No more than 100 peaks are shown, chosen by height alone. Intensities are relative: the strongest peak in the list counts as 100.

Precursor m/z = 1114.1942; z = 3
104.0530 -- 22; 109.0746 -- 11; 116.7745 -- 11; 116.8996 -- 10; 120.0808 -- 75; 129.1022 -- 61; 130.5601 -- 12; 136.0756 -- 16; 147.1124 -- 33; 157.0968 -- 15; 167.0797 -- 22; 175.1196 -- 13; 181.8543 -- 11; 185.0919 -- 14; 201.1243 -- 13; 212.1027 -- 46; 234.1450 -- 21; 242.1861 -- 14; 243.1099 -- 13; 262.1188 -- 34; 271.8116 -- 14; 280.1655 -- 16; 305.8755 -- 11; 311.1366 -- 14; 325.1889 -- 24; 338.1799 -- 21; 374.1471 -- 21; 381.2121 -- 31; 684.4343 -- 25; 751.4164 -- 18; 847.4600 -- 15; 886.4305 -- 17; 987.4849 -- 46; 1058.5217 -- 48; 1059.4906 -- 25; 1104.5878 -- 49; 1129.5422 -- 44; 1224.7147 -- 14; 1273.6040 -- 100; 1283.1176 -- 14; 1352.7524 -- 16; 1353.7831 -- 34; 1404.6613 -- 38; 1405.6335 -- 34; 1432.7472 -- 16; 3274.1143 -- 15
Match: PSLGEIHLSAVQEAMNQMMGSAATSMSTVFSK
Confidence: 90%
Elemental formula: C140H230N38O48S4 | Monoisotopic mass: 3339.5608 Da | Precursor error: +0.0 ppm | Intensity explained: 63% | Species: Bacillus subtilis | Observed mass: 3339.561 Da | Specificity: one end was not made by the enzyme | Order not shown by the fragments: P1-S2, L3-L8, S9-V11, Q12-A14, M15-M18, G20-S21, S25-V29
Peak labels: 147.1124 (y1) | 234.1450 (y2) | 381.2121 (y3) | 886.4305 (y8) | 987.4849 (y9) | 1058.5217 (y10) | 1129.5422 (y11) | 1273.6040 (y13) | 1404.6613 (y14) | 185.0919 (b2) | 847.4600 (b8) | 1104.5878 (b11) | 1432.7472 (b14) | 129.1022 (y1-H2O) | 167.0797 (b2-H2O) | 280.1655 (b3-H2O) | 157.0968 (a2) | 201.1243 (internal SL) | 243.1099 (internal NQ) | 338.1799 (internal HLS) | 374.1471 (internal MNQ) | 104.0530 (immonium M) | 120.0808 (immonium F)

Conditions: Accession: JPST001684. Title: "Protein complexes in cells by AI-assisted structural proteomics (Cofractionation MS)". organism=Bacillus subtilis subsp. subtilis str. 168. The sample was digested using trypsin. What were the spectra measured on? Q Exactive.